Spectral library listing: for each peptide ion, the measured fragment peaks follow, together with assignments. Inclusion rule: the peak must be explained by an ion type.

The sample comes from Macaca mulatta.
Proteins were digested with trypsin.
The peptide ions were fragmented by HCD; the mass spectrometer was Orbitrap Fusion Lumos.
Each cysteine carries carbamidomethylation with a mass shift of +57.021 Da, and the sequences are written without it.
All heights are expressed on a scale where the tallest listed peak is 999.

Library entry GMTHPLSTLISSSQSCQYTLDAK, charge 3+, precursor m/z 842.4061
  1474.651, 231 y13
  1388.624, 109 y12 iso1
  1387.614, 99 y12
  1300.585, 161 y11
  1213.555, 206 y10
  1196.529, 160 y10-NH3
  1138.591, 122 b11
  1120.580, 140 b11-H2O
  1085.495, 776 y9
  1067.490, 103 y9-H2O
  1051.561, 478 b10
  998.463, 365 y8
  938.475, 999 b9
  920.467, 320 b9-H2O
  910.479, 88 a9
  838.431, 188 y7
  825.395, 286 b8
  821.409, 112 y7-NH3
  807.384, 232 b8-H2O
  710.372, 283 y6
  637.312, 101 b6
  547.310, 371 y5
  469.738, 142 b9 2+
  446.263, 218 y4
  427.177, 160 b4
  333.177, 322 y3
  218.150, 316 y2
  216.098, 145 internal SQ
  201.123, 77 y2-NH3
  175.071, 77 internal SS
How sure: 99%

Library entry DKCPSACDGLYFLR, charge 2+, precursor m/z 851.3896
  1458.648, 182 y12
  1298.621, 999 y11
  1281.614, 86 y11-NH3
  1201.575, 185 y10
  1114.542, 175 y9
  1043.504, 179 y8
  883.471, 55 y7
  768.441, 225 y6
  729.834, 103 y12 2+
  649.812, 70 y11 2+
  598.342, 64 y4
  404.161, 361 b3
  386.152, 66 b3-H2O
  244.129, 156 b2
  226.119, 151 b2-H2O
  175.119, 99 y1
How sure: 99%